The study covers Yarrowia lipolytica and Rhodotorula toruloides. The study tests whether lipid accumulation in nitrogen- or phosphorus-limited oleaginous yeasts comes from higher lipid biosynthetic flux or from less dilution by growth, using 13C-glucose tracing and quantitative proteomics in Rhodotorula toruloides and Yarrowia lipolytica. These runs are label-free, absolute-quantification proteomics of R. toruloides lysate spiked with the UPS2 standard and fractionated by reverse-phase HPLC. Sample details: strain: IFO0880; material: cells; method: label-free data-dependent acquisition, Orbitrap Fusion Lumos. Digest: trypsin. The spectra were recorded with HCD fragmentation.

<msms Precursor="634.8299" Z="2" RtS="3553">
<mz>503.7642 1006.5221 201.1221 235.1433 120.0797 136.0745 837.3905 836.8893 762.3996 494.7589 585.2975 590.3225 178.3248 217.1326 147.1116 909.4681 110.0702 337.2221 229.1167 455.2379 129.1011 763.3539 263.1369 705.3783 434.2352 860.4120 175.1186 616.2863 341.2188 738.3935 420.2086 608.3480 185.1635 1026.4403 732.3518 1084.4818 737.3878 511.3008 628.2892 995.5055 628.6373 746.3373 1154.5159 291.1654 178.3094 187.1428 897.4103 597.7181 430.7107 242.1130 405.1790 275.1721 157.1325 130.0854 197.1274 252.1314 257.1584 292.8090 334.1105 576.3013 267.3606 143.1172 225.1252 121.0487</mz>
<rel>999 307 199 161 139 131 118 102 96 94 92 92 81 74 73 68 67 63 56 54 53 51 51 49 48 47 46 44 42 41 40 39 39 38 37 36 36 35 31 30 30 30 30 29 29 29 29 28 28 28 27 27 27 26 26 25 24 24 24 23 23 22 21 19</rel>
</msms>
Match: VYPFGGHHVQK (prob. 99%)
Mods: none; Matched intensity: 54%; Bonds covered: 8 of 10; Residues the ladder does not order: G6-H7, H8-V9
Matched peaks: 503.7642 -> y9^2, 1006.5221 -> y9, 235.1433 -> a2, 120.0797 -> imm. F, 136.0745 -> imm. Y, 762.3996 -> y7, 585.2975 -> y10^2, 147.1116 -> y1, 909.4681 -> y8, 110.0702 -> imm. H, 455.2379 -> y8^2, 129.1011 -> y1-H2O, 263.1369 -> b2, 705.3783 -> y6, 511.3008 -> y4, 275.1721 -> y2, 130.0854 -> y1-NH3, 257.1584 -> y2-H2O